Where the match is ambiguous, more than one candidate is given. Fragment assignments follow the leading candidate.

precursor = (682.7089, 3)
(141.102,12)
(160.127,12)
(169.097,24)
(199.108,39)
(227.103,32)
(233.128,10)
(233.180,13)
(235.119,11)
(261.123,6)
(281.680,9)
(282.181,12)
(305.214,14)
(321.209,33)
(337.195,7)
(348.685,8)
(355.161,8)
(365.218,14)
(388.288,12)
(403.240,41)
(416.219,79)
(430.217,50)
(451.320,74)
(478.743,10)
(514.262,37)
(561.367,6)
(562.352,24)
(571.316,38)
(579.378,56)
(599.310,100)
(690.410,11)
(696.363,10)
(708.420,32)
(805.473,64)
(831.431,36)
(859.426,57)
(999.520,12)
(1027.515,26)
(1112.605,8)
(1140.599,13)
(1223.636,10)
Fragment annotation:
- y1, 451.320
- y6, 1112.605
- b3, 562.352
- b5, 805.473
- b5(2+), 403.240
- y7-H2O, 1223.636
- cleaved tag, 305.214
Peptide call: (tmtpro)-SGLSREFDQDRK(tmtpro) - 0.80
Precursor neutral mass: 2045.105 Da

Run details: The sample analysed here came from Rattus norvegicus. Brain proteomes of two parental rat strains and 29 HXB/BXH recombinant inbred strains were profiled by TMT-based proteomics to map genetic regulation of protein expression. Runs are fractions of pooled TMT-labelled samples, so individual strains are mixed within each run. Conditions of this sample: material: whole brain. Protease: trypsin. Fragment spectra were generated by HCD and measured on Orbitrap Fusion.